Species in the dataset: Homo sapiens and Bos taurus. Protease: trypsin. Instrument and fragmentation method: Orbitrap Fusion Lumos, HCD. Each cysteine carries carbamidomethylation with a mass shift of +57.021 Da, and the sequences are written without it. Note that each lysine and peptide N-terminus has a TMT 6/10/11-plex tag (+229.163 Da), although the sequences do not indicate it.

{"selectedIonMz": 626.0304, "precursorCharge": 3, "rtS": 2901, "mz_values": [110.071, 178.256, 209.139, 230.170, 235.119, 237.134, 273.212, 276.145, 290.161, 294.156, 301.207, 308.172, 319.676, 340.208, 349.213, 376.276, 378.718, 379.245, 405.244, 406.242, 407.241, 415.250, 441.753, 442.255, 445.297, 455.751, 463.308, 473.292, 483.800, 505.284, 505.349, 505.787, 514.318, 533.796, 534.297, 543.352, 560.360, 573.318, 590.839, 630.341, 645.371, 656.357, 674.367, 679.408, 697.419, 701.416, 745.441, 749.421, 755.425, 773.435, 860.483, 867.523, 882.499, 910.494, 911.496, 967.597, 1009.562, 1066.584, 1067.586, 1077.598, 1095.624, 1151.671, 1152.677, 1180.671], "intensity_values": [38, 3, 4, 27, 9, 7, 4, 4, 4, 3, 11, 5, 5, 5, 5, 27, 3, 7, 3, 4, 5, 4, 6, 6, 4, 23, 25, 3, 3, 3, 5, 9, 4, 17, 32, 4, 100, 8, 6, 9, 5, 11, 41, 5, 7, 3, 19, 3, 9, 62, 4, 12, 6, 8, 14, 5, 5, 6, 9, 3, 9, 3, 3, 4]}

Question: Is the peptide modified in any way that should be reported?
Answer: No, none to report.

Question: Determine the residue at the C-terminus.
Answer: Lysine [K].

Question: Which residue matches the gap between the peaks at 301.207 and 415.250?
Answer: A difference of 114.043 is observed; it matches asparagine (N), residue mass 114.043.

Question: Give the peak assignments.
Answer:
  110.071 imm. H
  209.139 internal-VH-CO
  230.170 intact tag
  235.119 internal-HP
  237.134 internal-VH
  273.212 a1
  294.156 internal-HVG
  301.207 b1
  308.172 internal-GIH
  340.208 y4-H2O^2+
  349.213 y4^2+
  376.276 y1
  407.241 internal-HVGI
  415.250 b2
  445.297 y2-H2O
  455.751 b7^2+
  463.308 y2
  483.800 y7^2+
  505.284 b8^2+
  533.796 b9^2+
  560.360 y3
  573.318 b4
  656.357 b5-H2O
  674.367 b5
  679.408 y4-H2O
  697.419 y4
  745.441 a6
  755.425 b6-H2O
  773.435 b6
  867.523 y6
  882.499 a7
  910.494 b7
  1009.562 b8
  1066.584 b9

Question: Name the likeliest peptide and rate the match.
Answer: ANGTTVHVGIHPSK, 99%